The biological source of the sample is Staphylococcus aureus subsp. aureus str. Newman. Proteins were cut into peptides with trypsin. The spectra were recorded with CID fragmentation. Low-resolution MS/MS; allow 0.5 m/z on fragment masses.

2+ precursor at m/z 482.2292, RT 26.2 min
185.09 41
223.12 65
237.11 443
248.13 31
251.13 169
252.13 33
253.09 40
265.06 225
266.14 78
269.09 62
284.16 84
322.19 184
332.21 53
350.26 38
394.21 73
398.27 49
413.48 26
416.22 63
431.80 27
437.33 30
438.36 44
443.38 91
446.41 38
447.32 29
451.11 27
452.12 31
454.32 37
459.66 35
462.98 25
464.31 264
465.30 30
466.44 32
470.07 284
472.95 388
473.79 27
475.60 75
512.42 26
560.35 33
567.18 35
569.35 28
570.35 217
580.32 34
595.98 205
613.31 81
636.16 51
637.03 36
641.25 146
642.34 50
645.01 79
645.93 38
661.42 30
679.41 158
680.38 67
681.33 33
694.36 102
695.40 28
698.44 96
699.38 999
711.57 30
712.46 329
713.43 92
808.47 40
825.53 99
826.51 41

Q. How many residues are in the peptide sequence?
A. Its length is 9 residues.

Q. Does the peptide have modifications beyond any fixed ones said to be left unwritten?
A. The answer is yes: a heavy SILAC label on K9.

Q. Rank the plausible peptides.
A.
* TYEGDVSGK(+8) (0.98)

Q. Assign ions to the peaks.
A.
- 237.11: a2
- 265.06: b2
- 394.21: b3
- 398.27: y4
- 451.11: b4
- 472.95: p-H2O++
- 570.35: y6
- 699.38: y7